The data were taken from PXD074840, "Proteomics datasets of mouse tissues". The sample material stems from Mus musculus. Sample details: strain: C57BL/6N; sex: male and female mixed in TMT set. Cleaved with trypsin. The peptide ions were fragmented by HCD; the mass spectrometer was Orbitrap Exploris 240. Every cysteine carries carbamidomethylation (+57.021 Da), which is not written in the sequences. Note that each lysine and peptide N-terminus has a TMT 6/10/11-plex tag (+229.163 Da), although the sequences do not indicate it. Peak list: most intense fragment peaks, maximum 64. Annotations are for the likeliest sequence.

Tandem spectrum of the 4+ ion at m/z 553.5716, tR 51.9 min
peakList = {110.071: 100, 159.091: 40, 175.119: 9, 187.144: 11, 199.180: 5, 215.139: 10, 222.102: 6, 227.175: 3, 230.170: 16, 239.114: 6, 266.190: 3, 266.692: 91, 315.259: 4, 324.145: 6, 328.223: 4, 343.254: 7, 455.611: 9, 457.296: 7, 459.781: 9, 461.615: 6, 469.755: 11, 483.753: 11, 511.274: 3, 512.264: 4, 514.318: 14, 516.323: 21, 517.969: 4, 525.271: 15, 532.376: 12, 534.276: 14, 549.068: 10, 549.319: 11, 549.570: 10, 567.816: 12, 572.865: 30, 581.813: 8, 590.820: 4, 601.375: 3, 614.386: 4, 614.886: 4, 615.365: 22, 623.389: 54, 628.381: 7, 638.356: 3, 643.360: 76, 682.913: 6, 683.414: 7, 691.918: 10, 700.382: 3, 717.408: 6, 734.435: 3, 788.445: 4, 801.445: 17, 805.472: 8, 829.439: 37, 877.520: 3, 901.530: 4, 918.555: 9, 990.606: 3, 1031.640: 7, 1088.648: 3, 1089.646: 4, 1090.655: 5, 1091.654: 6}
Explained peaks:
y1 +R: 175.119
y2 +K: 532.376
y2^2+: 266.692
y4 +SD: 734.435
y5 +A: 805.472
y6 +L: 918.555
y6^2+: 459.781
y7 +I: 1031.640
y7^2+: 516.323
y8^2+ +I: 572.865
y9^2+ +T: 623.389
y10^2+ +H: 691.918
y10^3+: 461.615
b1 +I: 343.254
b2 +N: 457.296
b3 +G: 514.318
b4 +E: 643.360
b5 +W: 829.439
b6^2+ +H: 483.753
b7^2+ +T: 534.276
b8^2+ +I: 590.820
y4-NH3: 717.408
y5-NH3: 788.445
y6-NH3: 901.530
y9-H2O^2+: 614.386
y10-H2O^2+: 682.913
b7-H2O^2+: 525.271
b8-H2O^2+: 581.813
b9-H2O^2+: 638.356
a1: 315.259
a4: 615.365
a5: 801.445
precursor-H2O^4+: 549.068
precursor-NH3^4+: 549.319
internal-TI-CO: 187.144
internal-II-CO: 199.180
internal-TI: 215.139
internal-II: 227.175
internal-HT: 239.114
internal-WH: 324.145
internal-TII: 328.223
imm. H: 110.071
imm. W: 159.091
tag ion: 230.170
precursor-NH3^4+ isotope: 549.570
y9-H2O^2+ isotope: 614.886
y10-H2O^2+ isotope: 683.414
What it could be: {"INGEWHTIILASDKR": 0.99}
Elemental formula: C94[13C]8H165N25[15N]2O27
Theoretical neutral mass: 2210.2577 Da
Precursor mass error: -0.2 ppm
Intensity explained: 90%
Bond coverage: 13 of 14
Stretches of unproven order: S12-D13